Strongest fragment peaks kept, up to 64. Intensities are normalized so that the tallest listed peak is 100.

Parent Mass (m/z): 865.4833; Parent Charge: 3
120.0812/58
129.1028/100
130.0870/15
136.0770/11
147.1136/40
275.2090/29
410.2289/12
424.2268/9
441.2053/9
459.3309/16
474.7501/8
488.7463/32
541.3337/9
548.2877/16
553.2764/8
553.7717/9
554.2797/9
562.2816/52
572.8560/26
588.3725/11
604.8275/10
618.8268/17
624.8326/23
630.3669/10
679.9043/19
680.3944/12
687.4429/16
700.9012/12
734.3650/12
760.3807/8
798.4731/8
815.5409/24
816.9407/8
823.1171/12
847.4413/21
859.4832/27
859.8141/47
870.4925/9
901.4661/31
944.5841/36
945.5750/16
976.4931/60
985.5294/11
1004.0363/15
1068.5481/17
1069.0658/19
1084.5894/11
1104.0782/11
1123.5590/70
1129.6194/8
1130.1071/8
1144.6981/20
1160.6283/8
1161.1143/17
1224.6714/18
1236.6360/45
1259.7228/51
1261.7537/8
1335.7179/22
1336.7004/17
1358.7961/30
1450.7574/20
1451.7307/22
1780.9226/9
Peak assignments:
129.1028  y(1)-H2O
1123.5590  b(9)
976.4931  b(8)
120.0812  imm. F
562.2816  b(9)++
1259.7228  y(11)
859.8141  precursor-NH3+++
1236.6360  b(10)
147.1136  y(1)
944.5841  y(8)
488.7463  b(8)++
1358.7961  y(12)
275.2090  y(2)
859.4832  precursor-H2O+++
572.8560  y(10)++
815.5409  y(7)
1335.7179  b(11)
847.4413  b(7)
1450.7574  b(12)
1144.6981  y(10)
679.9043  y(12)++
1224.6714  b(21)++
618.8268  b(10)++
1068.5481  b(18)++
459.3309  y(4)
687.4429  y(6)
130.0870  y(1)-NH3
1004.0363  b(17)++
734.3650  b(6)
588.3725  y(5)
1104.0782  b(19)++
630.3669  y(11)++
553.7717  b(9)-NH3++
424.2268  b(7)++
553.2764  b(9)-H2O++
816.9407  b(14)-H2O++
760.3807  b(13)-H2O++
1160.6283  b(20)++
Leading candidate: FTTRNNIEFIVDSLEKVEALKK - almost certain
Elemental formula: C117H192N30O36; Explained intensity: 76%; Cleavages seen: 15 of 21; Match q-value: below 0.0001; Source protein: Dissimilatory sulfite reductase beta subunit (SAMN02745219_00873, A0A1M6DA33); Protein positions: 98-119; Order taken from the database: F1-N6, S13-L14

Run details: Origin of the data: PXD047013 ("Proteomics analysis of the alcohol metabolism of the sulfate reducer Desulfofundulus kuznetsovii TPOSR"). The sample material stems from Desulfofundulus sp. TPOSR. Sample conditions: strain: TPOSR (DSM 110707); genome: GCF_011393055.1; material: cells; treatment: lactate (20 mM) as electron donor; time: mid-exponential phase. The protease used was trypsin. Peptides were fragmented with HCD and the spectra were recorded on Orbitrap Exploris 480.